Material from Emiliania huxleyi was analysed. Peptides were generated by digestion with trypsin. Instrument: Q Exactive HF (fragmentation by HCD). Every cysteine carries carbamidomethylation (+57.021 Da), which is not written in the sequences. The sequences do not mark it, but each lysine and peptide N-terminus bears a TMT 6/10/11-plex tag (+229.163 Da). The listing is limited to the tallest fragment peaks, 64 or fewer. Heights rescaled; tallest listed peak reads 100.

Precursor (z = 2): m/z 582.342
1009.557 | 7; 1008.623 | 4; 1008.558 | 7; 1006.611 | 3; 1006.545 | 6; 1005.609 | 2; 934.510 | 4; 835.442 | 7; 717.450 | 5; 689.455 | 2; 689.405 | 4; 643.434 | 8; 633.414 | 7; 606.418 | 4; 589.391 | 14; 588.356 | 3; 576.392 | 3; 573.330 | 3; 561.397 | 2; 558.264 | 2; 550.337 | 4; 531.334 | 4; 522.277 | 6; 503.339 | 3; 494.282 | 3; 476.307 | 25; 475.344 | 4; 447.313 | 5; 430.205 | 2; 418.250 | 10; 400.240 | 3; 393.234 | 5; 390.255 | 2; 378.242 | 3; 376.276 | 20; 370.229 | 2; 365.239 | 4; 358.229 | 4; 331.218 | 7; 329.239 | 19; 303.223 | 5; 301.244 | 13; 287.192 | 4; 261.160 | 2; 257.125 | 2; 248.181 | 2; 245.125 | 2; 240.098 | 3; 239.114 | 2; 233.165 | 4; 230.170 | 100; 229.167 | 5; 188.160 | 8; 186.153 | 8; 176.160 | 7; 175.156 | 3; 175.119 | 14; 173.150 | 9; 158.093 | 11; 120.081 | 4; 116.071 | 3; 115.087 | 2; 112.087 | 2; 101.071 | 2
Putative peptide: VFIQQGSR, 0.99
Modified residues: only the fixed ones
Chemical formula: C49[13C]4H87N14[15N]O14
Monoisotopic mass: 1162.6661 Da
Explained intensity: 51%
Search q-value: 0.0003
Species: Emiliania huxleyi
Residues the ladder does not order: Q5-S7
Ion assignments:
1009.557 | 7 (unknown); 1008.623 | 4 (unknown); 1008.558 | 7 (unknown); 1006.611 | 3 (unknown); 1006.545 | 6 (unknown); 1005.609 | 2 (unknown); 934.510 | 4 (unknown); 835.442 | 7 (y7); 717.450 | 5 (b4); 689.455 | 2 (a4); 689.405 | 4 (unknown); 643.434 | 8 (unknown); 633.414 | 7 (unknown); 606.418 | 4 (unknown); 589.391 | 14 (b3); 588.356 | 3 (unknown); 576.392 | 3 (unknown); 573.330 | 3 (p-H2O++); 561.397 | 2 (a3); 558.264 | 2 (y5-NH3); 550.337 | 4 (unknown); 531.334 | 4 (unknown); 522.277 | 6 (unknown); 503.339 | 3 (unknown); 494.282 | 3 (unknown); 476.307 | 25 (b2); 475.344 | 4 (unknown); 447.313 | 5 (unknown); 430.205 | 2 (y4-NH3); 418.250 | 10 (unknown); 400.240 | 3 (unknown); 393.234 | 5 (unknown); 390.255 | 2 (unknown); 378.242 | 3 (unknown); 376.276 | 20 (unknown); 370.229 | 2 (unknown); 365.239 | 4 (unknown); 358.229 | 4 (unknown); 331.218 | 7 (unknown); 329.239 | 19 (b1); 303.223 | 5 (unknown); 301.244 | 13 (a1); 287.192 | 4 (unknown); 261.160 | 2 (unknown); 257.125 | 2 (unknown); 248.181 | 2 (unknown); 245.125 | 2 (y2-NH3); 240.098 | 3 (unknown); 239.114 | 2 (unknown); 233.165 | 4 (unknown); 230.170 | 100 (tag ion); 229.167 | 5 (unknown); 188.160 | 8 (unknown); 186.153 | 8 (unknown); 176.160 | 7 (unknown); 175.156 | 3 (unknown); 175.119 | 14 (y1); 173.150 | 9 (unknown); 158.093 | 11 (y1-NH3); 120.081 | 4 (imm. F); 116.071 | 3 (unknown); 115.087 | 2 (unknown); 112.087 | 2 (imm. R-NH3); 101.071 | 2 (imm. Q)